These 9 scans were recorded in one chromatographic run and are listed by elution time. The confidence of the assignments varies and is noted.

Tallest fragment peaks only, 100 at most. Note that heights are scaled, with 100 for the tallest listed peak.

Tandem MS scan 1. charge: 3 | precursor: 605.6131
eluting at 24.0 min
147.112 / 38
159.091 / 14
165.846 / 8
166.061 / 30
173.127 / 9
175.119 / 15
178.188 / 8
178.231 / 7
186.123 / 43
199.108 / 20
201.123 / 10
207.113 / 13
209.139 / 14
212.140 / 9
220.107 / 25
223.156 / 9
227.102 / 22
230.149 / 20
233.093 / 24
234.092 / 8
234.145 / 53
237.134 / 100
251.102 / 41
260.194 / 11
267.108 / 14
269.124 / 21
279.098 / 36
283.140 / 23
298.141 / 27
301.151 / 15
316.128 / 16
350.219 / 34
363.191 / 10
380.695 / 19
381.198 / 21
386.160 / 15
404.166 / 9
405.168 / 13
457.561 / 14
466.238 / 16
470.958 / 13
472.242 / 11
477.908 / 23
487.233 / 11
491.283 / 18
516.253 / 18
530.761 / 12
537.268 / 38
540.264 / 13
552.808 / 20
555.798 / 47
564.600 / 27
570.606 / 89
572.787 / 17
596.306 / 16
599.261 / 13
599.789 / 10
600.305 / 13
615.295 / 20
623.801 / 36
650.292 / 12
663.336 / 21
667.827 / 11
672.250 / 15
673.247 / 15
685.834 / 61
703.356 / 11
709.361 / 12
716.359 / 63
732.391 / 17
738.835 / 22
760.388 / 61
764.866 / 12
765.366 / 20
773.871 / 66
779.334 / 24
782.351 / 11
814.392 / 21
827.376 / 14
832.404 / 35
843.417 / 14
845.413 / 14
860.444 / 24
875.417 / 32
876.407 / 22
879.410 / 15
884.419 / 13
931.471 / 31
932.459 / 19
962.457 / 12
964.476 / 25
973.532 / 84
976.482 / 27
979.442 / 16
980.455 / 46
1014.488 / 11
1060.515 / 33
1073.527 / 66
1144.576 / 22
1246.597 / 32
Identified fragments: y_1 = 175.12 | y_12++ = 773.87 | b_3 = 269.12 | b_9 = 931.47 | b_9++ = 466.24 | b_11 = 1246.60 | b_11++ = 623.80 | y_7-H2O = 979.44 | y_12-H2O++ = 764.87 | b_11-NH3++ = 615.30 | W immonium = 159.09 | y_12-H2O++ M+1 = 765.37
Top hit: NGPVEPSHLWEAYC[Carbamidomethyl]R
Confidence in the match: 60%

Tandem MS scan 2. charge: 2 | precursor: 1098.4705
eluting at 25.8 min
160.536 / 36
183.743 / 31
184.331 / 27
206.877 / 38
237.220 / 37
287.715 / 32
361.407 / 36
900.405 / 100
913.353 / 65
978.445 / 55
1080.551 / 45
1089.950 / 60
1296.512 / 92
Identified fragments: y_11 = 1296.51 | b_7 = 900.41 | precursor-NH3++ = 1089.95
Top hit: LQEEREDEEASQEEMSTR
Confidence in the match: 60%

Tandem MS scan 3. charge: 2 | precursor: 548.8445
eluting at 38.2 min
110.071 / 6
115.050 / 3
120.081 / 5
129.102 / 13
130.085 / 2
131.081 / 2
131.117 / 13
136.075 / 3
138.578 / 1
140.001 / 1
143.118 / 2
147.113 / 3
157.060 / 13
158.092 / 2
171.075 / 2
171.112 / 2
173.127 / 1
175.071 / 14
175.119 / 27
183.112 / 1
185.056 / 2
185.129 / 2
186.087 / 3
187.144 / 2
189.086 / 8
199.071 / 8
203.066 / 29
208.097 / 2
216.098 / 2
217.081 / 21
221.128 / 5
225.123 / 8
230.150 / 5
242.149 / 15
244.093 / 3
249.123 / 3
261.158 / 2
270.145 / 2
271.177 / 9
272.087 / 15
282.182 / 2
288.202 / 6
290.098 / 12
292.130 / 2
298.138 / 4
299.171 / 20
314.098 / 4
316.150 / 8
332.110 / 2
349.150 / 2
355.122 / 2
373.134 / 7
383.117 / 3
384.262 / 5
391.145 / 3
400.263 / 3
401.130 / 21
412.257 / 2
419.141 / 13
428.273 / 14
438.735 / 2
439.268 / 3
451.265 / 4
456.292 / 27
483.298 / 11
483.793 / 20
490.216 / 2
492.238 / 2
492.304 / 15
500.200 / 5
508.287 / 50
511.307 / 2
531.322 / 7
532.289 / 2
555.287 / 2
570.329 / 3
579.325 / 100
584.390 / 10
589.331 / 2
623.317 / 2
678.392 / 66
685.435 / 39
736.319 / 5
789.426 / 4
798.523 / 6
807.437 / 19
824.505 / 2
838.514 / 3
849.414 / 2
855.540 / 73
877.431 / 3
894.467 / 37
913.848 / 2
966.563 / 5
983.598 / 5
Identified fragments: y_1 = 175.12 | y_6 = 685.44 | y_7 = 798.52 | y_8 = 855.54 | y_8++ = 428.27 | y_9 = 983.60 | y_9++ = 492.30 | b_2 = 242.15 | b_3 = 299.17 | b_4 = 412.26 | y_1-NH3 = 158.09 | y_8-NH3 = 838.51 | y_9-NH3 = 966.56 | y_9-H2O++ = 483.30 | y_9-NH3++ = 483.79 | b_2-NH3 = 225.12 | a_3 = 271.18 | a_4 = 384.26 | PTA internal = 270.15
Top hit: LQGLPTALKR
Confidence in the match: 70%
Probable co-eluting peptide: SDSEVAGYIR [z=2] - b_2 = 203.07 | y_2 = 288.20 | b_3 = 290.10 | b_4 = 419.14 | y_3 = 451.27 | y_4 = 508.29 | y_5 = 579.33 | y_6 = 678.39 | y_7 = 807.44 | y_8 = 894.47

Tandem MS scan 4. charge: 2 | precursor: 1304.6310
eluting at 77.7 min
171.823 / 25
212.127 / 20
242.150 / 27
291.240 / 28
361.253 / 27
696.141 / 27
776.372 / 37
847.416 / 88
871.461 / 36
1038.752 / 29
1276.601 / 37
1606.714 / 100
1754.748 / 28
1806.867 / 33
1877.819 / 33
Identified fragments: y_7 = 776.37 | y_8 = 847.42 | y_12 = 1276.60 | y_16 = 1606.71 | b_2 = 242.15 | b_9-H2O = 871.46
Top hit: IQTSLTSASLGSADENSVAQADDSLK
Confidence in the match: 60%

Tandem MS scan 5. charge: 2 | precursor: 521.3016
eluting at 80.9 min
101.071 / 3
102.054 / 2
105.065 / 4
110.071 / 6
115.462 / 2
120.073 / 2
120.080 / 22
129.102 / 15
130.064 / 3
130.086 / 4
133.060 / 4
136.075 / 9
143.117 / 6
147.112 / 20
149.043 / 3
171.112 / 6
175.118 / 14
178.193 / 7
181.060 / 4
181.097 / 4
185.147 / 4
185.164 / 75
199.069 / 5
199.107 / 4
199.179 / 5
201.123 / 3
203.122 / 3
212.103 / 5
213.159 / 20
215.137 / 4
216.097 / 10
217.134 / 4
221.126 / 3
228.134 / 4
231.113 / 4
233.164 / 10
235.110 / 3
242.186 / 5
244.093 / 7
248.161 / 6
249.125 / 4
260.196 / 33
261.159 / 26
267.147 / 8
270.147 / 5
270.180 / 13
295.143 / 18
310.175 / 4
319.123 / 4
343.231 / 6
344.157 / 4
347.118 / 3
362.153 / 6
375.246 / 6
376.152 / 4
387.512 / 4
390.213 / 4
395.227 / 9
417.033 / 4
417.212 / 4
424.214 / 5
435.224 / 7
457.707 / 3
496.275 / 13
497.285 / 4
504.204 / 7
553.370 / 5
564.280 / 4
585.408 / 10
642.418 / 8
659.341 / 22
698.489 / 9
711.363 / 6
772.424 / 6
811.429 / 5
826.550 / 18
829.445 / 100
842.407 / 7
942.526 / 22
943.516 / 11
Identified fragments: y_1 = 147.11 | y_2 = 248.16 | y_3 = 395.23 | y_4 = 496.28 | y_5 = 659.34 | y_6 = 772.42 | y_7 = 829.45 | y_8 = 942.53 | b_2 = 213.16 | b_3 = 270.18 | y_1-H2O = 129.10 | y_1-NH3 = 130.09 | y_7-H2O = 811.43 | a_2 = 185.16 | a_3 = 242.19 | LG-CO internal = 143.12 | LG internal = 171.11 | TF-CO internal = 221.13 | TF-H2O internal = 231.11 | TF internal = 249.13 | GIYT internal = 435.22 | F immonium = 120.08 | Y immonium = 136.08
Top hit: VLGIYTFTK
Confidence in the match: 99%
Probable co-eluting peptide: SQQLALLLR [z=2] - y_1 = 175.12 | b_2 = 216.10 | b_3 = 344.16 | y_5 = 585.41 | y_6 = 698.49 | y_7 = 826.55

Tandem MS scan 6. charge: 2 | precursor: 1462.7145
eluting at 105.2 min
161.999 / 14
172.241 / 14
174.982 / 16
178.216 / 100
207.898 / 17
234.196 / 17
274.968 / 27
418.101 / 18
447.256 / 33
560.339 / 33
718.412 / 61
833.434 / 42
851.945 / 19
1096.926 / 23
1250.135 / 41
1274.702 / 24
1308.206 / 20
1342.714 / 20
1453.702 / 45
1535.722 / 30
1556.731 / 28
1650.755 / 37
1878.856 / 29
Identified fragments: y_4 = 447.26 | y_5 = 560.34 | y_7 = 718.41 | y_8 = 833.43 | y_12 = 1274.70 | y_23++ = 1250.14 | b_13 = 1535.72 | b_14 = 1650.76 | precursor-H2O++ = 1453.70
Top hit: YFDLGLPNRDQTDDQVTIDSALATQK
Confidence in the match: 90%

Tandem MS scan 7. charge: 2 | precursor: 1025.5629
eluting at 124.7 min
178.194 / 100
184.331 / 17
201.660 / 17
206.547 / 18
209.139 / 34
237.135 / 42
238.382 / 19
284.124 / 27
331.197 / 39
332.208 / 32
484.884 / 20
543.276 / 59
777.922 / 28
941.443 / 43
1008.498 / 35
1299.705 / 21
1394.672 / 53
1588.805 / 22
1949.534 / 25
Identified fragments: y_3 = 331.20 | y_5 = 543.28 | b_2 = 237.14 | y_9-H2O = 941.44 | b_3-H2O = 332.21 | a_2 = 209.14
Top hit: HVLLLGFTPLSESIPDSPK
Confidence in the match: 60%

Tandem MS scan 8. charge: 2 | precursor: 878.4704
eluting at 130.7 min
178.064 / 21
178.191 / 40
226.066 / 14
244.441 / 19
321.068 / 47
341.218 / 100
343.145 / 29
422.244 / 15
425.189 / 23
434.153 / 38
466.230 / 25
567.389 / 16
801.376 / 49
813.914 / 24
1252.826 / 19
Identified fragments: y_3 = 341.22 | y_5 = 567.39 | b_2 = 321.07 | b_3 = 434.15
Top hit: C[Carbamidomethyl]C[Carbamidomethyl]ILTEEGLLLIPPK
Confidence in the match: 90%

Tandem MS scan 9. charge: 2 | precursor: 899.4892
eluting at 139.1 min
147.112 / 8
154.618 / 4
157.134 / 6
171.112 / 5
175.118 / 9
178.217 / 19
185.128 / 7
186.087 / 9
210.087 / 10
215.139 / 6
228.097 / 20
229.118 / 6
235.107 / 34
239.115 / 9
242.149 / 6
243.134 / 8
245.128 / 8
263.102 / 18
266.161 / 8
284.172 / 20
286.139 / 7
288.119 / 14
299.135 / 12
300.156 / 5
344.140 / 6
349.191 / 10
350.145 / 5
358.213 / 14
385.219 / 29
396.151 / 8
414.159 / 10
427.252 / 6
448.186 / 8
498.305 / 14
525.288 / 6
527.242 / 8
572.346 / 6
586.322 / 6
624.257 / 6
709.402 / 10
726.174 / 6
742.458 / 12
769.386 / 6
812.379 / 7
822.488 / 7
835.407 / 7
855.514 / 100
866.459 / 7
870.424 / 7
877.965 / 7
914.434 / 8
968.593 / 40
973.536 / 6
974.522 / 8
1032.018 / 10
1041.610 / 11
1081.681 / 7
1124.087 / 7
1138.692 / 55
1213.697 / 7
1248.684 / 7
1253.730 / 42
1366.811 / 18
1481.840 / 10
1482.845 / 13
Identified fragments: y_1 = 147.11 | y_2 = 284.17 | y_3 = 385.22 | y_4 = 498.31 | y_7 = 855.51 | y_8 = 968.59 | y_9 = 1081.68 | y_10 = 1138.69 | y_11 = 1253.73 | y_12 = 1366.81 | y_13 = 1481.84 | y_2-H2O = 266.16 | b_3-H2O = 228.10 | b_4-H2O = 299.14 | b_5-H2O = 414.16 | b_6-H2O = 527.24 | b_9-H2O = 812.38 | GL internal = 171.11 | LT internal = 215.14 | DL internal = 229.12 | TH internal = 239.12 | PF internal = 245.13 | LDG internal = 286.14 | TAD internal = 288.12 | ADL internal = 300.16 | LPF internal = 358.21 | PFLLT internal = 572.35 | PFLLTH internal = 709.40 | y_13 M+1 = 1482.85
Top hit: GSTADLDGLLPFLLTHK
Confidence in the match: 99%

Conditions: Organism of origin: Homo sapiens. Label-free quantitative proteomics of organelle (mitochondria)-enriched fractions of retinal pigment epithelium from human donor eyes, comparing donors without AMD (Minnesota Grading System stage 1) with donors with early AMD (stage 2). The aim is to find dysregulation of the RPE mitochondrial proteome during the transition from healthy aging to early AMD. The sample: material: retinal pigment epithelium, organelle-enriched fraction; clinical group: no AMD (Minnesota Grading System stage 1). Peptides were produced with trypsin as the protease. The measurements were made on Orbitrap Fusion Lumos.